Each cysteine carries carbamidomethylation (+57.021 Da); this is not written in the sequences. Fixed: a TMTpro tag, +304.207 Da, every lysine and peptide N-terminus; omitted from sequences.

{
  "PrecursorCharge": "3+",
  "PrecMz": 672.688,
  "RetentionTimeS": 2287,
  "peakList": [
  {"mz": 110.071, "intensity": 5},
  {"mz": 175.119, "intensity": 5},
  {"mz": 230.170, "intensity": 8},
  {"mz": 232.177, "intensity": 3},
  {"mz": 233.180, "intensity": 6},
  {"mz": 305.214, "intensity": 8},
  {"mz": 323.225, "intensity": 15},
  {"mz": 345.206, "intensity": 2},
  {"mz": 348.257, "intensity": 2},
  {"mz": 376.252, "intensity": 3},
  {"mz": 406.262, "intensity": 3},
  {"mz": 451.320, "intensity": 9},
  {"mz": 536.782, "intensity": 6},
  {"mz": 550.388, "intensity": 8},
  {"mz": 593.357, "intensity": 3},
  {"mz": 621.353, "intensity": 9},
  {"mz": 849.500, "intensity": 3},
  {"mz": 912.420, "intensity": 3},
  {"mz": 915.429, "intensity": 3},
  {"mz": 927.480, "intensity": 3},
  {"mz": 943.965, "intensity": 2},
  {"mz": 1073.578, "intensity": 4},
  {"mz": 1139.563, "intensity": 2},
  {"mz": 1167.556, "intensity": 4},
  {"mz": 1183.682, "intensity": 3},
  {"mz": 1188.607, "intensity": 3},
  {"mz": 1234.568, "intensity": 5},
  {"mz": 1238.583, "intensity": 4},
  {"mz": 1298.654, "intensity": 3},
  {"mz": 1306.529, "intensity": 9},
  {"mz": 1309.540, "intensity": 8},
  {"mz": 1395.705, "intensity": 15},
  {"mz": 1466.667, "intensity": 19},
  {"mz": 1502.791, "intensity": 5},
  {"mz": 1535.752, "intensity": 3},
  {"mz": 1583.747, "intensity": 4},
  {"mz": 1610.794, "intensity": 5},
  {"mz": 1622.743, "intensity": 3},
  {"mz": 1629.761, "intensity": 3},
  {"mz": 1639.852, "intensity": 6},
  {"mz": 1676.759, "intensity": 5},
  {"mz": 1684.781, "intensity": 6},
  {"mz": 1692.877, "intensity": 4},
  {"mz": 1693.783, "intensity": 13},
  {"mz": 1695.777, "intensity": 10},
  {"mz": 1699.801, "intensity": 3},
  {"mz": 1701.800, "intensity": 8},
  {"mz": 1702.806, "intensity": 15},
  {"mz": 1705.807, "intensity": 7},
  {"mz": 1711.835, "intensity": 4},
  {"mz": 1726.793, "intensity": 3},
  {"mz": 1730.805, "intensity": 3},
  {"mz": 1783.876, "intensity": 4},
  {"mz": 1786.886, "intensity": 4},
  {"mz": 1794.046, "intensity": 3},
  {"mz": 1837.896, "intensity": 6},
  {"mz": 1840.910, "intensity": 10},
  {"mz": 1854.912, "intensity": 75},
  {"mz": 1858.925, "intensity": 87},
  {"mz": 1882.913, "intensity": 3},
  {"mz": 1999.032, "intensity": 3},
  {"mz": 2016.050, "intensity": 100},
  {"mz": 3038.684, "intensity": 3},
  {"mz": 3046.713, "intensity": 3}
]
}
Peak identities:
451.320	y1 +K
550.388	y2 +V
849.500	y5 +PSD
1298.654	y9
1395.705	y10 +P
1610.794	y13 +SGA
406.262	b1 +T
621.353	b4 +SGA
1167.556	b9
1466.667	b12 +PSD
593.357	a4
1139.563	a9
2016.050	parent
305.214	whole tag
Possible identities:
  TSGAPPESNPSDVK plus a sodium ion in place of a proton (+21.982 Da), site not determined 0.40
  anything else 0.60

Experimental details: This one is from Rattus norvegicus. Experimental condition: material: hippocampus; time: aged (70 weeks old at start); tmt mix: ethanol gavage and water gavage rats; fraction: 18. The peptides result from digestion with trypsin. Instrument: Q Exactive HF.